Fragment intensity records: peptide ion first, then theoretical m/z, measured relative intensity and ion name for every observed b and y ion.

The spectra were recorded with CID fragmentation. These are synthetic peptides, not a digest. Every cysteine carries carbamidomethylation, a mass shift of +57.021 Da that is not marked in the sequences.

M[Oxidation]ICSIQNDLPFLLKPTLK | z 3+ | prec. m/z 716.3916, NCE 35
229.6523; 1 y4²⁺
260.1969; 2 y2
261.1267; 38 b2
293.6998; 1 y5²⁺
350.2418; 1 y6²⁺
361.2445; 4 y3
406.7838; 6 y7²⁺
421.1574; 69 b3
458.2973; 37 y4
480.3181; 5 y8²⁺
508.1894; 14 b4
528.8444; 66 y9²⁺
585.3865; 69 y10²⁺
586.3923; 51 y5
621.2735; 16 b5
642.8999; 27 y11²⁺
699.4763; 98 y6
699.9214; 98 y12²⁺
749.3320; 25 b6
763.9507; 259 y13²⁺
812.5604; 19 y7
820.4927; 112 y14²⁺
845.4388; 3 b14²⁺
863.3750; 4 b7
864.0087; 358 y15²⁺
893.9651; 1 b15²⁺
944.0240; 999 y16²⁺
944.4890; 999 b16²⁺
959.6288; 10 y8
978.4019; 39 b8
1000.5661; 40 y17²⁺
1001.0310; 40 b17²⁺
1056.6815; 83 y9
1091.4860; 27 b9
1169.7656; 14 y10
1188.5387; 2 b10
1284.7926; 5 y11
1335.6072; 2 b11
1398.8356; 3 y12
1448.6913; 2 b12
1526.8940; 2 y13
1561.7753; 2 b13
1689.8702; 1 b14

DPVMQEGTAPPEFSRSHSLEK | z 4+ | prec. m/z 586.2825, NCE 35
195.1234; 5 y3²⁺
205.1150; 1 y5³⁺
213.0870; 14 b2
234.1257; 1 y6³⁺
276.1554; 1 y2
286.1594; 4 y7³⁺
312.1554; 53 b3
315.1700; 1 y8³⁺
350.6848; 15 y6²⁺
364.1928; 1 y9³⁺
389.2395; 5 y3
407.2070; 16 y10³⁺
443.1959; 42 b4
471.9089; 491 y12³⁺
472.2514; 491 y8²⁺
476.2715; 2 y4
495.5879; 98 y13³⁺
529.2705; 122 y14³⁺
545.7856; 31 y9²⁺
548.2776; 29 y15³⁺
571.2545; 86 b5
591.2918; 2 y16³⁺
610.3069; 9 y10²⁺
613.3304; 5 y5
633.9780; 13 y17³⁺
651.9635; 1 b18³⁺
658.8333; 281 y11²⁺
689.6582; 9 b19³⁺
700.2971; 32 b6
700.3624; 32 y6
707.3597; 999 y12²⁺
742.8782; 107 y13²⁺
743.0319; 107 y20³⁺
757.3185; 20 b7
793.4021; 43 y14²⁺
821.8801; 24 b15²⁺
821.9128; 24 y15²⁺
856.4636; 1 y7
858.3662; 45 b8
865.3961; 1 b16²⁺
886.4341; 6 y16²⁺
929.4033; 46 b9
943.4955; 1 y8
950.4634; 1 y17²⁺
1015.9836; 1 y18²⁺
1026.4561; 3 b10
1098.5049; 2 b20²⁺

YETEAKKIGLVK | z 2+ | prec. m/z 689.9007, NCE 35
246.1812; 42 y2
293.1132; 134 b2
329.2365; 3 y6²⁺
359.2653; 33 y3
393.2840; 13 y7²⁺
394.1609; 58 b3
416.2867; 150 y4
428.8026; 97 y8²⁺
482.2609; 9 b8²⁺
493.3239; 30 y9²⁺
523.2035; 46 b4
529.3708; 175 y5
543.8477; 999 y10²⁺
567.3137; 62 b10²⁺
594.2406; 85 b5
608.3690; 148 y11²⁺
616.8479; 240 b11²⁺
657.4658; 490 y6
722.3356; 38 b6
785.5607; 192 y7
850.4305; 93 b7
856.5978; 288 y8
963.5146; 128 b8
985.6404; 101 y9
1020.5360; 45 b9
1086.6881; 246 y10
1133.6201; 116 b10
1215.7307; 24 y11
1232.6885; 188 b11

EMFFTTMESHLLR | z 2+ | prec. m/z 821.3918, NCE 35
261.0904; 59 b2
288.2030; 88 y2
401.2871; 130 y3
408.1588; 111 b3
443.2342; 17 y7²⁺
493.7580; 54 y8²⁺
538.3460; 249 y4
544.2819; 145 y9²⁺
555.2272; 38 b4
617.8161; 319 y10²⁺
621.2519; 21 b10²⁺
625.3780; 490 y5
656.2748; 33 b5
691.3503; 756 y11²⁺
734.3360; 9 b12²⁺
754.4206; 627 y6
756.8705; 198 y12²⁺
757.3225; 198 b6
885.4611; 589 y7
888.3630; 25 b7
986.5088; 879 y8
1017.4056; 38 b8
1087.5564; 999 y9
1104.4376; 40 b9
1234.6249; 400 y10
1241.4966; 53 b10
1354.5806; 101 b11
1381.6932; 122 y11
1467.6647; 123 b12

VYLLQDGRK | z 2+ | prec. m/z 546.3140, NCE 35
238.1348; 5 y4²⁺
263.1390; 694 b2
302.1641; 43 y5²⁺
303.2139; 44 y2
358.7061; 93 y6²⁺
360.2354; 438 y3
376.2231; 639 b3
415.2481; 999 y7²⁺
473.2613; 25 b8²⁺
475.2623; 796 y4
489.3072; 231 b4
496.7798; 573 y8²⁺
603.3209; 816 y5
617.3657; 87 b5
716.4050; 815 y6
732.3926; 161 b6
789.4141; 24 b7
829.4890; 673 y7
945.5153; 99 b8
992.5524; 23 y8

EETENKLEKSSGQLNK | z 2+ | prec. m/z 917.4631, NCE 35
259.0925; 3 b2
261.1557; 28 y2
360.1401; 23 b3
374.2398; 71 y3
431.2431; 2 y8²⁺
489.1827; 22 b4
502.2984; 22 y4
551.2748; 13 b9²⁺
552.3064; 18 y10²⁺
559.3198; 119 y5
603.2256; 42 b5
616.3539; 36 y11²⁺
646.3519; 193 y6
666.8175; 18 b12²⁺
673.3754; 320 y12²⁺
730.8468; 61 b13²⁺
731.3206; 70 b6
733.3839; 605 y7
737.8966; 59 y13²⁺
787.3889; 72 b14²⁺
788.4205; 734 y14²⁺
844.4047; 999 b7
844.4103; 999 b15²⁺
861.4789; 561 y8
973.4473; 466 b8
990.5214; 485 y9
1101.5422; 232 b9
1103.6055; 668 y10
1188.5742; 48 b10
1231.7004; 204 y11
1275.6063; 86 b11
1332.6278; 42 b12
1345.7434; 153 y12
1460.6864; 134 b13
1474.7860; 17 y13
1573.7704; 151 b14
1575.8336; 19 y14
1687.8134; 12 b15

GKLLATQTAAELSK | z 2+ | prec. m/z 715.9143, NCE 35
234.1448; 26 y2
299.2078; 91 b3
347.2289; 120 y3
407.2451; 13 b8²⁺
412.2918; 286 b4
424.2296; 5 y8²⁺
476.2715; 75 y4
478.2822; 9 b10²⁺
483.3289; 174 b5
510.2720; 19 y10²⁺
547.3086; 103 y5
584.3766; 153 b6
599.3455; 15 b12²⁺
618.3457; 120 y6
623.3561; 62 y12²⁺
642.8615; 9 b13²⁺
687.4036; 109 y13²⁺
813.4828; 61 b8
847.4520; 189 y8
884.5200; 59 b9
948.4996; 700 y9
955.5571; 110 b10
1019.5367; 999 y10
1084.5997; 181 b11
1132.6208; 376 y11
1197.6837; 163 b12
1245.7048; 269 y12
1284.7158; 92 b13

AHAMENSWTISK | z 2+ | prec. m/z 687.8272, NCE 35
209.1033; 216 b2
234.1448; 85 y2
280.1404; 193 b3
347.2289; 42 y3
371.1529; 11 b7²⁺
411.1809; 95 b4
418.2191; 1 y7²⁺
448.2766; 123 y4
464.1925; 10 b8²⁺
540.2235; 127 b5
548.2606; 16 y9²⁺
571.2584; 19 b10²⁺
614.7744; 29 b11²⁺
634.3559; 81 y5
652.3086; 309 y11²⁺
654.2664; 62 b6
721.3879; 78 y6
741.2985; 41 b7
835.4308; 167 y7
927.3777; 88 b8
964.4734; 253 y8
1028.4254; 76 b9
1095.5139; 449 y9
1141.5095; 136 b10
1166.5510; 999 y10
1228.5415; 51 b11

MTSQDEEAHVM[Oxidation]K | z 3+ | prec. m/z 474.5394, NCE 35
147.1128; 2 y1
233.0954; 84 b2
265.6414; 4 y4²⁺
294.1482; 8 y2
301.1600; 20 y5²⁺
320.1275; 1 b3
365.6812; 10 y6²⁺
393.2166; 12 y3
430.2025; 43 y7²⁺
448.1860; 27 b4
487.7160; 24 y8²⁺
515.2007; 3 b9²⁺
530.2755; 14 y4
551.7453; 34 y9²⁺
563.2130; 39 b5
564.7349; 2 b10²⁺
595.2614; 999 y10²⁺
601.3126; 12 y5
638.2526; 16 b11²⁺
645.7852; 768 y11²⁺
692.2556; 3 b6
730.3552; 4 y6
821.2982; 3 b7
859.3978; 3 y7
892.3353; 1 b8
974.4247; 7 y8
1029.3942; 1 b9